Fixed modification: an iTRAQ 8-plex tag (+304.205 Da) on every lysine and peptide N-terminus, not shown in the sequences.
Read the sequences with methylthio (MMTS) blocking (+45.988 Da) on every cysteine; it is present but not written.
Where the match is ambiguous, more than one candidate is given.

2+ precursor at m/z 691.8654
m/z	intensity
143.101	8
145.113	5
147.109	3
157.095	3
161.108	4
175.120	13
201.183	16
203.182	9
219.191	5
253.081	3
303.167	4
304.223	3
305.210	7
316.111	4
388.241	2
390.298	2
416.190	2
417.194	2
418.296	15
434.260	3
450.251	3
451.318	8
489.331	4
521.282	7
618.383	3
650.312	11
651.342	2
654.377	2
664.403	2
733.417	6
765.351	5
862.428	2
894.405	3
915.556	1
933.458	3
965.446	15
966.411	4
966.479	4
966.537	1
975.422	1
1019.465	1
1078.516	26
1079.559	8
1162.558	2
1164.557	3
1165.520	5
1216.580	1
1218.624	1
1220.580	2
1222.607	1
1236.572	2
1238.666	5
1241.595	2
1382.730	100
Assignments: 175.120 is y(1) +R, 450.251 is y(3) +FQ, 521.282 is y(4) +A, 765.351 is y(6) +DE, 894.405 is y(7) +E, 965.446 is y(8) +A, 418.296 is b(1) +L, 489.331 is b(2) +A, 618.383 is b(3) +E, 733.417 is b(4) +D, 390.298 is a(1), 1382.730 is prec
Best hit: LAEDEAFQR
Certainty: 99%
Next best: none
Elemental formula: C53[13C]7H95N16[15N]O20
Matched intensity: 49%
Bond coverage: 7 of 8
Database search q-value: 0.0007
Source protein: Plectin (PLEC, Q15149)
Protein's organism: Homo sapiens

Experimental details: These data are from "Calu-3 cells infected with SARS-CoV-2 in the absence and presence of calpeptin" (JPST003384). The biological material was derived from Homo sapiens. Cell lysate proteins digested and fractionated (apparently cation exchange, CEX fractions); 85 min LC gradient on a TripleTOF 5600. Experimental condition: strain: Calu-3; material: cells. Digested with trypsin. Spectrometer: TripleTOF 5600.